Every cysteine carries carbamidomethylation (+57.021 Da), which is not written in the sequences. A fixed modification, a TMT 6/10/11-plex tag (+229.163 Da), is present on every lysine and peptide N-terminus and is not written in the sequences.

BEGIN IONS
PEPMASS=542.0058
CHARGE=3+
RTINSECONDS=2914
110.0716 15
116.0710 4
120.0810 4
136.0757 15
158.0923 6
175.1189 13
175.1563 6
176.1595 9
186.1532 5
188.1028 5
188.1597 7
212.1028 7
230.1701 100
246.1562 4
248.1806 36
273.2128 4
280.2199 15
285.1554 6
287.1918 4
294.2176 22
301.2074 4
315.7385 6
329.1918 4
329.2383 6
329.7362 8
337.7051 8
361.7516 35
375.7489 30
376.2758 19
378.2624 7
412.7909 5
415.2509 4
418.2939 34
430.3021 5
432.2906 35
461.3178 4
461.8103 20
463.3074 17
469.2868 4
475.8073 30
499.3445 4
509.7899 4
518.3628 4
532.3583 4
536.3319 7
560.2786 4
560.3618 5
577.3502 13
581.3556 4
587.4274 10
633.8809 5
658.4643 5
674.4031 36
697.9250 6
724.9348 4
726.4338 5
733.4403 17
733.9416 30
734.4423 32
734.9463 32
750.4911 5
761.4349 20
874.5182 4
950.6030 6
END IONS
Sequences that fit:
1) KYLSPNSK | confident, 99%
PTMs: only the fixed ones | Chemical formula: C66[13C]12H129N14[15N]3O19 | Calculated monoisotopic mass: 1622.9964 Da | Precursor error: -0.5 ppm | Matched intensity: 46% | Cleavages seen: 7 of 7 | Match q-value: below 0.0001 | Organism: Mus musculus | Observed mass: 1622.996 Da | Stretches of unproven order: none
Assigned peaks:
y1: 376.2758
y2: 463.3074
y3: 577.3502
y4: 674.4031
y4 2+: 337.7051
y5: 761.4349
y6: 874.5182
b1: 587.4274
b1 2+: 294.2176
b2: 750.4911
b2 2+: 375.7489
b3 2+: 432.2906
b4: 950.6030
b4 2+: 475.8073
b6 2+: 581.3556
y4-NH3 2+: 329.1918
p-NH3 3+: 536.3319
Imm-Y: 136.0757
tag ion: 230.1701

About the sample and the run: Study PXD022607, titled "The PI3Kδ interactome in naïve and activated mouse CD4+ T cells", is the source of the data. The origin of the sample is Mus musculus. Peptides were produced with trypsin as the protease. MS/MS on Q Exactive Plus, fragmentation by HCD.